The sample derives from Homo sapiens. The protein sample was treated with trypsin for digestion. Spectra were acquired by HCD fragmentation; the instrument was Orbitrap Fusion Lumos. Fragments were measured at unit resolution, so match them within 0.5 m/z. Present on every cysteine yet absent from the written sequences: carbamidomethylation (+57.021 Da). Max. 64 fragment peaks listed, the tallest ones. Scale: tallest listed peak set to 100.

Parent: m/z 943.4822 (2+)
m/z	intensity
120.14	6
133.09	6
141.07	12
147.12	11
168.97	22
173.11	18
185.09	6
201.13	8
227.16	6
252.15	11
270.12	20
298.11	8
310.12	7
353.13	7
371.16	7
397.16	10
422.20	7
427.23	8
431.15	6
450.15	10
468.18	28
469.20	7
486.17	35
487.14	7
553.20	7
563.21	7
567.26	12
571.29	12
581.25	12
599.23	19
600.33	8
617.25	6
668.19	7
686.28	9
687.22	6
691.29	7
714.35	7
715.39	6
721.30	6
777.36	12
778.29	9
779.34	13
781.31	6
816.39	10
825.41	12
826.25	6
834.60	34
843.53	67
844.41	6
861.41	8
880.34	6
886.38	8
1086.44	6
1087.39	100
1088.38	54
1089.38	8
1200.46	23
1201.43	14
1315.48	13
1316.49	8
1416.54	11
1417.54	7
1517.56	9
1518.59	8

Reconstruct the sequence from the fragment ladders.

Neutral mass 1884.950 Da (precursor m/z 943.4822, 2+).

y ions: C-terminus first, starting mass water plus a proton (19.018):
y1 147.12: +128.10 = K/Q
y2 310.12: +163.00 = Y
y3 397.16: +87.04 = S
y4 468.18: +71.02 = A
y5 567.26: +99.08 = V
y6 714.35: +147.09 = F
y7 861.41: +147.06 = F
y9 1087.39: +225.98 = a gap consistent with E + P, or L/I + L/I
y10 1200.46: +113.07 = L/I
y11 1315.48: +115.02 = D
y12 1416.54: +101.06 = T
y13 1517.56: +101.02 = T
The gap from the last y ion to the whole peptide (MH+) is 368.40, which corresponds to an unassigned stretch

The b ladder begins at 1.007 (a proton) and is read from the N-terminus:
b2 201.13: +200.12 = a gap consistent with A + E, or L/I + S, or T + V
b3 298.11: +96.98 = P
b 571.29: +273.18 = a gap consistent with C(+57.02) + L/I, or S + W
b 686.28: +114.99 = D

Between the cleavages of b 298.11 and y 1517.56, by the precursor mass: 71.29 = A

Result: [200.12]PATTDL[225.98]FFVASY(K/Q), incomplete where a mass is shown. L stands for leucine or isoleucine, which have the same mass.

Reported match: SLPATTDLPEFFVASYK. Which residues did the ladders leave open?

SL accounts for the 200.12 gap (calc. 200.116).
PE accounts for the 225.98 gap (calc. 226.095).
Its calculated mass is 1884.951 Da, and the precursor gives 1884.950.

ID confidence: secure
Fragment annotation: imm F 120.14; y1 147.12; a2 173.11; b2 201.13; a3 270.12; b3 298.11; y2 310.12; y3 397.16; y4-H2O 450.15; y4 468.18; y4 isotope 469.20; b6-H2O 553.20; y5 567.26; b6 571.29; b7-H2O 668.19; b7 686.28; y6 714.35; b8-H2O 781.31; y15-H2O++ 834.60; y15++ 843.53; y7 861.41; y9 1087.39; y9 isotope 1088.38; y10 1200.46; y10 isotope 1201.43; y11 1315.48; y11 isotope 1316.49; y12 1416.54; y12 isotope 1417.54; y13 1517.56; y13 isotope 1518.59